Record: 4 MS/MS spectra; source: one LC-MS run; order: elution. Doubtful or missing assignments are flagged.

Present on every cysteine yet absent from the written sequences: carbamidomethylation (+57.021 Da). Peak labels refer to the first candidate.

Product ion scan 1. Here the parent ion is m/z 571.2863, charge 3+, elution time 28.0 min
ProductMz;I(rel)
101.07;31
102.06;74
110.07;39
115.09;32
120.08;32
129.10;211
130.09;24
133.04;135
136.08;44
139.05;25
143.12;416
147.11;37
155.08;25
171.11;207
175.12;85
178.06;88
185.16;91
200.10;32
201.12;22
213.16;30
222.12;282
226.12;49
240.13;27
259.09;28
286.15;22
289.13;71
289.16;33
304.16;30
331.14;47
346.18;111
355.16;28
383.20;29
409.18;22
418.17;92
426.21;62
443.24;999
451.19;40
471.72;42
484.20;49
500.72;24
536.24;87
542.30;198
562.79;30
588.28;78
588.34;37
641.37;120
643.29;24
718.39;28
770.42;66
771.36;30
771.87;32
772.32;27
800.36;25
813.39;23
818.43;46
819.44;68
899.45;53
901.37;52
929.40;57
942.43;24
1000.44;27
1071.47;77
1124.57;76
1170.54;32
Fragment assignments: 175.12 y1 +R; 289.16 y3 +GG; 346.18 y4 +G; 443.24 y5 +P; 222.12 y5++; 542.30 y6 +V; 641.37 y7 +V; 770.42 y8 +E; 899.45 y9 +E; 1124.57 y11 +PQ; 562.79 y11++; 171.11 b2 +AV; 331.14 b3 +C; 588.28 b5 +KE; 813.39 b7 +PQ; 942.43 b8 +E; 471.72 b8++; 1071.47 b9 +E; 536.24 b9++; 1170.54 b10 +V; 426.21 y5-NH3; 143.12 a2; 155.08 internal PG; 226.12 internal PQ; 259.09 internal EE; 289.13 internal CK; 355.16 internal EPQ; 418.17 internal CKE; 484.20 internal EPQE; 101.07 immonium Q; 102.06 immonium E; 133.04 immonium C(cam)
Candidates, best first:
1. AVCKEPQEEVVPGGGR: 99%
Matched intensity: 73%; From protein: Tachykinin-3 (TAC3, Q9UHF0); Observed mass: 1710.837 Da

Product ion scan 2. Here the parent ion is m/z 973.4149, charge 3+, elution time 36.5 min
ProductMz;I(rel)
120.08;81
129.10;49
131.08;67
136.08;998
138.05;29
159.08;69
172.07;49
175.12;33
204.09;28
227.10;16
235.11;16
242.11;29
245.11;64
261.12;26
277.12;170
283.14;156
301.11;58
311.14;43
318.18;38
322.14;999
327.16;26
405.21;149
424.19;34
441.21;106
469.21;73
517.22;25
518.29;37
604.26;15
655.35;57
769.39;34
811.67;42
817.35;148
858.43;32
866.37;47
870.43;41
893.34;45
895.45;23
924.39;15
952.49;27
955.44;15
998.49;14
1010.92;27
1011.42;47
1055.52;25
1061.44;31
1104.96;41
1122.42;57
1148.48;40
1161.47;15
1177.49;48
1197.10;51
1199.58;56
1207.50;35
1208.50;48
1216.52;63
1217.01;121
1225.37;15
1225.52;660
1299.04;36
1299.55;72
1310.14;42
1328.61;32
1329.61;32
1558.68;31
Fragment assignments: 131.08 y2++ +NK; 318.18 y3 +G; 405.21 y4 +S; 518.29 y5 +I; 655.35 y6 +H; 769.39 y7 +N; 870.43 y8 +T; 998.49 y10 +GA; 1055.52 y11 +G; 1199.58 y13 +GS; 1328.61 y14 +E; 1010.92 y21++; 1061.44 y22++ +T; 1104.96 y23++ +S; 1148.48 y24++ +S; 1225.52 y26++ +PG; 1299.04 y27++ +F; 866.37 y27+++; 159.08 b2 +SA; 322.14 b3 +Y; 469.21 b4 +F; 129.10 y1-H2O; 1216.52 y26-H2O++; 1217.01 y26-NH3++; 441.21 a4; 172.07 internal GN; 235.11 internal AY; 242.11 internal PGS; 283.14 internal YF-CO; 311.14 internal YF; 517.22 internal PGSSTS; 120.08 immonium F; 136.08 immonium Y; 1011.42 y21++ M+1; 1299.55 y27++ M+1; 1329.61 y14 M+1
Candidates, best first:
1. SAYFPGSSTSSSSDNDEGSGGATNHISGNK: 99%
Matched intensity: 79%; From protein: Constitutive coactivator of PPAR-gamma-like protein 1 (FAM120A, Q9NZB2); Observed mass: 2917.223 Da

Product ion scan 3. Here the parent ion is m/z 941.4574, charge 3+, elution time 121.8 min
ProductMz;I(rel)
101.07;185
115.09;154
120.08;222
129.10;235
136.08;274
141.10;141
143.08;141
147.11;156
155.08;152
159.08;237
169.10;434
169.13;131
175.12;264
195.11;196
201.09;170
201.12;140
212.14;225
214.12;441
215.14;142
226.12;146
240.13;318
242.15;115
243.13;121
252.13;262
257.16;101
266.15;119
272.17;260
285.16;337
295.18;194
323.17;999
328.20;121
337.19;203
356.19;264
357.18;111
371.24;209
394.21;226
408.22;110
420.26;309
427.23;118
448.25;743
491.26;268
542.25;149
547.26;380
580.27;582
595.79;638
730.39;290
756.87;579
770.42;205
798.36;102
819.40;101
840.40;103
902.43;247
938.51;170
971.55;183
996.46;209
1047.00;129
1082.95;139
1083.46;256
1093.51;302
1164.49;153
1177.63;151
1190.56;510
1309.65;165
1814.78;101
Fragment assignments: 147.11 y1 +K; 798.36 y7; 996.46 y9 +PT; 1093.51 y10 +P; 547.26 y10++; 1190.56 y11 +P; 595.79 y11++; 756.87 y14++ +PPQ; 1047.00 y20++; 155.08 b2 +PG; 252.13 b3 +P; 323.17 b4 +A; 491.26 b6 +PA; 730.39 b9 +PAA; 129.10 y1-H2O; 295.18 a4; 226.12 internal GPA; 240.13 internal APA; 266.15 internal PAP; 337.19 internal PAPA; 408.22 internal PAPAA; 101.07 immonium Q; 136.08 immonium Y
Candidates, best first:
1. PGPAPAPAAPPAQ(+0.98)GEPPQPPPTGQSDYTK: 50%
2. PGPAPAPAAPPAQGEPPQ(+0.98)PPPTGQSDYTK: 25%
3. PGPAPAPAAPPAQGEPPQPPPTGQSDYTK picked at isotope +1: 15%
From protein: Far upstream element-binding protein 2 (KHSRP, Q92945); Observed mass: 2821.350 Da

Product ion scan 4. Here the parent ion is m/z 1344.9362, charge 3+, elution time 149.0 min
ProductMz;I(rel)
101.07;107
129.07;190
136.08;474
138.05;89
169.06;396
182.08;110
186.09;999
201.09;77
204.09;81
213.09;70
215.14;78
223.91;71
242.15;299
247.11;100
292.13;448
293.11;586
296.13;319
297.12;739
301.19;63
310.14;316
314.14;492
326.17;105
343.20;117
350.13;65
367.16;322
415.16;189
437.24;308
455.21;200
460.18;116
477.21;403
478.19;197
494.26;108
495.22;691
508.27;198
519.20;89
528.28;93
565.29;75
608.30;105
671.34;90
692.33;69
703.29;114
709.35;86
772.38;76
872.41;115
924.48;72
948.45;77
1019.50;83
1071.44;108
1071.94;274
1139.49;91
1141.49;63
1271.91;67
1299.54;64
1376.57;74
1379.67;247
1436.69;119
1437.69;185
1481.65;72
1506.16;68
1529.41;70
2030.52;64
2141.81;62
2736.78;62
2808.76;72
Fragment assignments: 182.08 y1 +Y; 310.14 y2 +Q; 367.16 y3 +G; 495.22 y4 +Q; 608.30 y5 +I; 709.35 y6 +T; 872.41 y7 +Y; 1379.67 y12; 1436.69 y13 +G; 1071.44 b20++; 292.13 y2-H2O; 293.11 y2-NH3; 350.13 y3-NH3; 477.21 y4-H2O; 692.33 y6-NH3; 478.19 b5-H2O; 314.14 internal QGQ; 326.17 internal PDL; 343.20 internal TIQ; 437.24 internal PPLE; 455.21 internal PDLE; 508.27 internal PPLEA; 519.20 internal MCLN; 671.34 internal PPLEAY; 703.29 internal PSMCLN; 101.07 immonium Q; 136.08 immonium Y; 1071.94 b20++ M+1; 1437.69 y13 M+1
Candidates, best first:
1. YSTGSDSASFPHTTPSMCLNPDLEGPPLEAYTIQGQY picked at isotope +1: 85%
Matched intensity: 56%; From protein: Poly(rC)-binding protein 2 (PCBP2, Q15366); Observed mass: 4031.787 Da (M+1 peak)

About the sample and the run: Biological source: Homo sapiens. Recorded for this sample: method: strong cation exchange fractionation; extract: strong cation exchange peptide fraction; fraction: SCX fraction 4. The fragmentation method was HCD.